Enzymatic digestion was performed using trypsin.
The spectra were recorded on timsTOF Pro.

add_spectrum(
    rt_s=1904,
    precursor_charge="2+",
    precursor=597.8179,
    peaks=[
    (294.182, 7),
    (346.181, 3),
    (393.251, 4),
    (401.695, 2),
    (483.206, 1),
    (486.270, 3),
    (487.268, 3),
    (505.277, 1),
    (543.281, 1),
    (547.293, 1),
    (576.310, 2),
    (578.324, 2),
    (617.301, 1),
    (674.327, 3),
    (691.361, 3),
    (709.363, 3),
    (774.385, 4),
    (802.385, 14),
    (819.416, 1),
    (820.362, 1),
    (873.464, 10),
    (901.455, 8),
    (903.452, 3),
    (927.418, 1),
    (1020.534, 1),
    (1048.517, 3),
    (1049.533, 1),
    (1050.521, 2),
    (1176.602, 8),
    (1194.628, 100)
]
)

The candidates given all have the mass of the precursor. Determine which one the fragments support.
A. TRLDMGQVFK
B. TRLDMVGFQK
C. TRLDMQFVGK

Best fit: A
Ion types: b and y; matched: 12 for A, 6 for B and 6 for C.

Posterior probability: 99%
Fragment assignments: 294.18 is y2 | 393.25 is y3 | 401.70 is b7++ | 486.27 is b4 | 547.29 is y9++ | 578.32 is y5 | 617.30 is b5 | 674.33 is b6 | 709.36 is y6 | 774.39 is a7 | 802.39 is b7 | 873.46 is a8 | 901.46 is b8 | 1048.52 is b9 | 1194.63 is prec